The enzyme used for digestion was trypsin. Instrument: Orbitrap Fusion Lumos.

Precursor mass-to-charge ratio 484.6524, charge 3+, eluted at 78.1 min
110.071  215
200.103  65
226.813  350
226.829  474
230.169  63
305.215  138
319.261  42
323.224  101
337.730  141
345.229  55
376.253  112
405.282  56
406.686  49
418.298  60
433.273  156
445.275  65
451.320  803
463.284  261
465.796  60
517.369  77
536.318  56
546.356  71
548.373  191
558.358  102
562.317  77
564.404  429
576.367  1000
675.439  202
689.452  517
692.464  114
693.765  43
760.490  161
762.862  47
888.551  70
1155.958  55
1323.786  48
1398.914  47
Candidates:
#1 [TMTpro]-ASLLAQLK[TMTpro] (prob. 99%)
Mass error: -1.0 ppm | Explained intensity: 64% | Bonds covered: 7 of 7 | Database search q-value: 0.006 | Measured neutral mass: 1450.935 Da
Fragment matches:
110.071  215 <unknown>
200.103  65 <int(AQ)>
226.813  350 <unknown>
226.829  474 <unknown>
230.169  63 <unknown>
305.215  138 <whole tag>
319.261  42 <unknown>
323.224  101 <unknown>
337.730  141 <unknown>
345.229  55 <unknown>
376.253  112 <b1>
405.282  56 <unknown>
406.686  49 <unknown>
418.298  60 <unknown>
433.273  156 <unknown>
445.275  65 <b2-H2O>
451.320  803 <y1>
463.284  261 <b2>
465.796  60 <unknown>
517.369  77 <unknown>
536.318  56 <unknown>
546.356  71 <unknown>
548.373  191 <a3>
558.358  102 <b3-H2O>
562.317  77 <unknown>
564.404  429 <y2>
576.367  1000 <b3>
675.439  202 <y3-NH3>
689.452  517 <b4>
692.464  114 <y3>
693.765  43 <unknown>
760.490  161 <b5>
762.862  47 <unknown>
888.551  70 <b6>
1155.958  55 <unknown>
1323.786  48 <unknown>
1398.914  47 <unknown>